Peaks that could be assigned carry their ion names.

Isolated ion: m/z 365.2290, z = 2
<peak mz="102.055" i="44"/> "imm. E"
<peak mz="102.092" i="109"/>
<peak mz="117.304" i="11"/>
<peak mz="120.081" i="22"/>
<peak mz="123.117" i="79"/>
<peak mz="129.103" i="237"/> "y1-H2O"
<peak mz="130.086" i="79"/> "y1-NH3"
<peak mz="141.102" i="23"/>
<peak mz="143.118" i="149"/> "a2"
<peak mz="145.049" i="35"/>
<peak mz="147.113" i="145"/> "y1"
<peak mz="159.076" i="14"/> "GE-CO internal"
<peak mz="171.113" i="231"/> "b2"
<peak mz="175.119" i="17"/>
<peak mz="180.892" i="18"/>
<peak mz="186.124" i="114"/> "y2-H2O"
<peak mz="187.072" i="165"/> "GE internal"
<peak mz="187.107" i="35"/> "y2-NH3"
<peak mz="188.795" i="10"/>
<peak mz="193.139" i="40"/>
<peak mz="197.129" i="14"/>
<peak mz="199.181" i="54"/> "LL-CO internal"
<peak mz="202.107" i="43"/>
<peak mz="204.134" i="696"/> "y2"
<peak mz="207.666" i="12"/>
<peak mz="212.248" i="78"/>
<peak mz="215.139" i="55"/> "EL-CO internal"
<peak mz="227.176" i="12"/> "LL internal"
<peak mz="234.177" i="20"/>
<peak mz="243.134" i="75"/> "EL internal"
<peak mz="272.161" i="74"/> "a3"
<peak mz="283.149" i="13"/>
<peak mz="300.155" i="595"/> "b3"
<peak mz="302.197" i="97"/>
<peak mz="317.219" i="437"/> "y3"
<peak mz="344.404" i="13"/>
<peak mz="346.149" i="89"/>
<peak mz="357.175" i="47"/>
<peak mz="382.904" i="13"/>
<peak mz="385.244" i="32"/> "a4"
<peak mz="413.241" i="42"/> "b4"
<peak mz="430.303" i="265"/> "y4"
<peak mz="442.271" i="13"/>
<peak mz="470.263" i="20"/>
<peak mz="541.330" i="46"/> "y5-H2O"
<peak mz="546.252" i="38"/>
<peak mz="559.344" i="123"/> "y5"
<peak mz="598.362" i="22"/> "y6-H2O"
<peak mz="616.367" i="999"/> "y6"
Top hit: LGELLGK
Chance of being right: 0.95
Lower-ranked matches: none
Modifications: none; Formula: C33H60N8O10; Backbone bonds with an ion: 6 of 6; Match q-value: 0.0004; Order not fixed by the main ion series: none

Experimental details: The sample was obtained from Bacillus subtilis subsp. subtilis str. 168. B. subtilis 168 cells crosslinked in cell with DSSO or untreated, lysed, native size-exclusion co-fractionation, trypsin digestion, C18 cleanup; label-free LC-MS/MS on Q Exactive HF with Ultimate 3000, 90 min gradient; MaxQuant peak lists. Experimental condition: strain: 168. For digestion, trypsin was used.